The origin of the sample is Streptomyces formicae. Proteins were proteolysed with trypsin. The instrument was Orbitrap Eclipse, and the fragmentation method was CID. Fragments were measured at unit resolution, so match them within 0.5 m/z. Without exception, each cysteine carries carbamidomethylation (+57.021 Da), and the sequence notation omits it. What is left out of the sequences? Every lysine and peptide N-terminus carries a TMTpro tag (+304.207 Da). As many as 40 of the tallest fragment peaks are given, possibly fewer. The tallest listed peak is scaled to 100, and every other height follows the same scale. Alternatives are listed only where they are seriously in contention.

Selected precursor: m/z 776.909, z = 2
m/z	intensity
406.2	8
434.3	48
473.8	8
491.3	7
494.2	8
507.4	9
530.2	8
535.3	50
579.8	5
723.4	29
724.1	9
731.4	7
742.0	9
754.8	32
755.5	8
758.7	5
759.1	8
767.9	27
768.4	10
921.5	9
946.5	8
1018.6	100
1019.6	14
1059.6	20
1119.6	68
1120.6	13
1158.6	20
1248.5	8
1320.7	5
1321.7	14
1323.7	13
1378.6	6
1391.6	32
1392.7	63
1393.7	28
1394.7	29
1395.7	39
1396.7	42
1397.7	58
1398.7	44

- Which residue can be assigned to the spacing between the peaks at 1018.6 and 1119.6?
  That is a gap of 101.0, so it matches threonine (T) (residue mass 101.0).

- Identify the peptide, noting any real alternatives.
  ETPPCGIVYGR
Confidence: 0.99

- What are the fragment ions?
  406.2 [a1], 434.3 [b1], 494.2 [y4], 507.4 [a2], 535.3 [b2], 767.9 [p-H2O 2+], 921.5 [y8], 946.5 [b6], 1018.6 [y9], 1019.6 [y9 M+1], 1059.6 [b7], 1119.6 [y10], 1120.6 [y10 M+1], 1158.6 [b8], 1321.7 [b9], 1378.6 [b10]

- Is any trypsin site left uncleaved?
  No missed cleavages.

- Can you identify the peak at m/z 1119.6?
  The peak at m/z 1119.6 is the ion y10, which here means the last 10 residues (TPPCGIVYGR), charge 1+.

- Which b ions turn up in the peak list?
  b1, b2, b6, b7, b8, b9 and b10.